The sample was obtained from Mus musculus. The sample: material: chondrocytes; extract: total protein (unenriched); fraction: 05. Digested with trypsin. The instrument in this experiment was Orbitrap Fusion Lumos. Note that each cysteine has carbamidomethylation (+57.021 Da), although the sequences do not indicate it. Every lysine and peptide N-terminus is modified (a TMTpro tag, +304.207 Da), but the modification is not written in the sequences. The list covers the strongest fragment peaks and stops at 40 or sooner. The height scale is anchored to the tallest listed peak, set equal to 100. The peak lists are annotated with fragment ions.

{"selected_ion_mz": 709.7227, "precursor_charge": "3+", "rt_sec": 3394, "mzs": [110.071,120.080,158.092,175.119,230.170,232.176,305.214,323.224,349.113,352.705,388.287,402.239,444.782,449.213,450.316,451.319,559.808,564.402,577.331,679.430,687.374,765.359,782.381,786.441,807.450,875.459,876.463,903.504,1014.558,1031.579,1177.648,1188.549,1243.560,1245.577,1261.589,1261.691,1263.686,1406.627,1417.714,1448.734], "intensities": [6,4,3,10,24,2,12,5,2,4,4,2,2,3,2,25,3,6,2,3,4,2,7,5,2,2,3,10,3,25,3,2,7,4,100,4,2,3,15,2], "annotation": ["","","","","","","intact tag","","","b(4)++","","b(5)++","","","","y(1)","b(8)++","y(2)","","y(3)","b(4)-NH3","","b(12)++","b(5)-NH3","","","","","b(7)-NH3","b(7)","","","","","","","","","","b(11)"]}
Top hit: RGGEVLDSSQDDIK [0.99]
Elemental formula: C77[13C]14H153N21[15N]4O32
Mass error: -0.1 ppm